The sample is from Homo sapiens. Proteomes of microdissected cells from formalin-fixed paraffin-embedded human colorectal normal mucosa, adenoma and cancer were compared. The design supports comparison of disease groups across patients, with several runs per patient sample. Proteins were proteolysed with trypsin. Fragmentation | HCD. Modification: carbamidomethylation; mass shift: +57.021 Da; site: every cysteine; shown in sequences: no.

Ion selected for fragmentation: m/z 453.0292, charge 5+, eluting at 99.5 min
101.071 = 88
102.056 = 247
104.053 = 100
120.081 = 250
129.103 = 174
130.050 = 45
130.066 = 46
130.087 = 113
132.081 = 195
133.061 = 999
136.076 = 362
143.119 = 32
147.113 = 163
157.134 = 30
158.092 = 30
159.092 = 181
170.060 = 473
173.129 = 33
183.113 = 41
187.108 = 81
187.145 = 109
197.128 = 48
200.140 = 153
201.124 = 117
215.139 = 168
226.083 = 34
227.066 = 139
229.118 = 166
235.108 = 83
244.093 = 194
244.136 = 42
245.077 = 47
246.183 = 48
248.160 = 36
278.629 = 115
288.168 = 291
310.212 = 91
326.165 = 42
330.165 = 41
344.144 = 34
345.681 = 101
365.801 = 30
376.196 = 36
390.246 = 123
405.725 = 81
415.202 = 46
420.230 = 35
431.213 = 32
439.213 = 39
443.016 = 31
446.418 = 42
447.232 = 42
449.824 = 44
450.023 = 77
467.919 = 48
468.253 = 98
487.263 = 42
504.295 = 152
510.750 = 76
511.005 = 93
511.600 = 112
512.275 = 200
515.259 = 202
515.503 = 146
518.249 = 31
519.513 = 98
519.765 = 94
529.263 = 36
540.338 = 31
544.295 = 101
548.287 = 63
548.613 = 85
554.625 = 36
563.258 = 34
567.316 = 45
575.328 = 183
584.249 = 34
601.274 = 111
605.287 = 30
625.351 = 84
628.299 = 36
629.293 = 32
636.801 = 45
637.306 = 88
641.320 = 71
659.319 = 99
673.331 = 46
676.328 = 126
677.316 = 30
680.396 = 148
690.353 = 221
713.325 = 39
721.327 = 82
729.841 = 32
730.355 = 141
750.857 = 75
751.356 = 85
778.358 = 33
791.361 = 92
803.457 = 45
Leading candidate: WREEQMERLEALDANSRK
Certainty: 99%
PTMs: none; Elemental formula: C94H153N31O32S; Calculated monoisotopic mass: 2260.1019 Da; Explained intensity: 27%; Protein's organism: Homo sapiens; Measured neutral mass: 2260.110 Da
Identified fragments:
  101.071 immonium Q
  102.056 immonium E
  104.053 immonium M
  129.103 y1-H2O
  130.087 y1-NH3
  147.113 y1
  159.092 immonium W
  244.136 y4-NH3 2+
  288.168 y5 2+
  326.165 b2-NH3
  345.681 y6 2+
  390.246 y3
  467.919 y12 3+
  487.263 y4-NH3
  504.295 y4
  511.600 y13 3+
  575.328 y5
  584.249 b4-NH3
  601.274 b4
  673.331 y6-NH3
  690.353 y6
  721.327 b11-NH3 2+
  729.841 b11 2+